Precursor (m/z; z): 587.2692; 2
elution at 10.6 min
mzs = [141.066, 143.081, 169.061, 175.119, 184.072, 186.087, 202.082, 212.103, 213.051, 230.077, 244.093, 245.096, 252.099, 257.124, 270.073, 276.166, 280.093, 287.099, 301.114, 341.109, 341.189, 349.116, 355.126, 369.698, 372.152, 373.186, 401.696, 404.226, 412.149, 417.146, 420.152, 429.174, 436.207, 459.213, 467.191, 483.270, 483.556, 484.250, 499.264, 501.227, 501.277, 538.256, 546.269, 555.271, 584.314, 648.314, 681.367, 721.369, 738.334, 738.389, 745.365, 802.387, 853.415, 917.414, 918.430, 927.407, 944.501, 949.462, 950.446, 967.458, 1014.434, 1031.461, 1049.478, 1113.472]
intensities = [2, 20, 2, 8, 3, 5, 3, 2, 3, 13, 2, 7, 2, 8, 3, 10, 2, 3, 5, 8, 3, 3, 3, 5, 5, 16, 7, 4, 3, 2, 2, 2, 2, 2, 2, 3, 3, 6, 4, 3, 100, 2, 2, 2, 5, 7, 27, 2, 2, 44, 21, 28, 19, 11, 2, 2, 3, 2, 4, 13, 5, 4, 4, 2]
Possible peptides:
- AANDGPM(+15.99)PQTR (near certain, 99%)
PTMs: oxidation on M7
Monoisotopic mass: 1172.5244 Da
Error: -0.5 ppm
Protein match: Elongation factor Tu, mitochondrial (TUFM, P49411)
Location: 155-165
Observed mass: 1172.524 Da
Interpreted peaks: y1 +R 175.119, y2 +T 276.166, y3 +Q 404.226, y4 +P 501.277, y5 +M(+15.99) 648.314, y6 +P 745.365, y6 2+ 373.186, y7 +G 802.387, y7 2+ 401.696, y8 +D 917.414, y8 2+ 459.213, y9 +N 1031.461, b2 +AA 143.081, b3 +N 257.124, b4 +D 372.152, b5 +G 429.174, y4-H2O 483.270, y4-NH3 484.250, y5-CH4SO 584.314, y6-CH4SO 681.367, y6-CH4SO 2+ 341.189, y7-CH4SO 738.389, y7-CH4SO 2+ 369.698, y8-CH4SO 853.415, y9-CH4SO 967.458, y9-NH3 1014.434, b4-NH3 355.126, b5-NH3 412.149, precursor-CH4SO 2+ 555.271, internal AN 186.087, internal ND-CO 202.082, internal ND 230.077, internal PM(+15.99) 245.096, internal NDG 287.099, internal AND 301.114, internal DGPM(+15.99) 417.146

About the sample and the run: The sample analysed here came from Homo sapiens. Conditions of this sample: clinical group: histologically normal; time: adult; material: monocytes; extract: basic reversed-phase peptide fractionation; method: basic reversed-phase fractionation, LTQ Orbitrap Elite; fraction: 10. The method of fragmentation was HCD.